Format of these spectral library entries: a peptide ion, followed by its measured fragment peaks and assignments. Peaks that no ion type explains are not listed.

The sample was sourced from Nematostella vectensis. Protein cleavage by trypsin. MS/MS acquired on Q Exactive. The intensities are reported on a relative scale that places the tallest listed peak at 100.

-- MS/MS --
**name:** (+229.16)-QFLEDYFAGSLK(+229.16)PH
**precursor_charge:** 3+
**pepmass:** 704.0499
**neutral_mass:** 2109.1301
110.071 17 [immonium H];
120.080 100 [immonium F];
136.075 90 [immonium Y];
156.076 41 [y1];
227.065 5 [internal ED-H2O];
230.169 98 [whole tag];
235.118 45 [y2-H2O];
245.076 8 [internal ED];
253.128 53 [y2];
358.227 18 [b1];
455.315 18 [internal K(+229.16)P];
471.346 6 [internal LK(+229.16)];
505.294 25 [b2];
558.378 7 [internal SLK(+229.16)];
610.384 7 [y3];
615.400 23 [internal GSLK(+229.16)];
618.378 26 [b3];
723.467 5 [y4];
747.420 16 [b4];
810.499 6 [y5];
862.446 89 [b5];
867.520 18 [y6];
938.556 14 [y7];
997.509 7 [a6];
1025.509 35 [b6];
1085.624 4 [y8];
1172.576 7 [b7];
1830.009 5 [a12];
1858.003 7 [b12]
Certainty: secure

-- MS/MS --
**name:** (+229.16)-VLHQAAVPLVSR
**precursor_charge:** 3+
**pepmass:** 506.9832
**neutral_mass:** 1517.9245
101.071 40 [immonium Q];
110.071 81 [immonium H];
158.092 8 [y1-NH3];
175.119 28 [y1];
183.148 14 [internal PL-CO];
200.102 7 [internal QA];
211.143 25 [internal PL];
230.169 21 [whole tag];
245.123 7 [y2-NH3];
301.243 7 [a1];
310.211 11 [internal VPL];
329.237 23 [b1];
361.218 9 [y3];
442.321 56 [b2];
551.384 20 [a3];
554.327 9 [y5-NH3];
571.354 99 [y5];
579.379 75 [b3];
670.422 11 [y6];
679.442 16 [a4];
707.437 100 [b4];
741.459 26 [y7];
761.447 10 [b5-NH3];
778.474 71 [b5];
812.496 23 [y8];
832.485 9 [b6-NH3];
849.511 24 [b6]
Certainty: secure

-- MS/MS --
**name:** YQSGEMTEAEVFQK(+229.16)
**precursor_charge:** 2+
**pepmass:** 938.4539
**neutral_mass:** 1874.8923
101.071 6 [immonium Q];
102.055 8 [immonium E];
104.053 5 [immonium M];
120.081 6 [immonium F];
136.075 100 [immonium Y];
187.071 11 [internal GE];
213.086 6 [internal TE-H2O];
230.170 51 [whole tag];
231.097 7 [internal TE];
274.103 17 [internal SGE];
292.128 30 [b2];
376.275 46 [y1];
487.307 6 [y2-NH3];
504.333 27 [y2];
651.402 46 [y3];
750.469 23 [y4];
879.510 16 [y5];
950.549 19 [y6];
1079.590 11 [y7];
1180.637 12 [y8];
1311.678 5 [y9]
Certainty: secure

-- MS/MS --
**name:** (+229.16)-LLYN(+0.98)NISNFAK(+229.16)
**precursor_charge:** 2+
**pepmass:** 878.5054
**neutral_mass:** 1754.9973
120.081 10 [immonium F];
136.075 9 [immonium Y];
230.169 100 [whole tag];
315.257 21 [a1];
343.252 39 [b1];
376.274 31 [y1];
447.311 13 [y2];
456.336 24 [b2];
594.377 5 [y3];
619.401 5 [b3];
734.424 17 [b4];
795.452 11 [y5];
848.465 11 [b5];
961.549 6 [b6];
1022.578 7 [y7];
1137.606 5 [y8]
Certainty: secure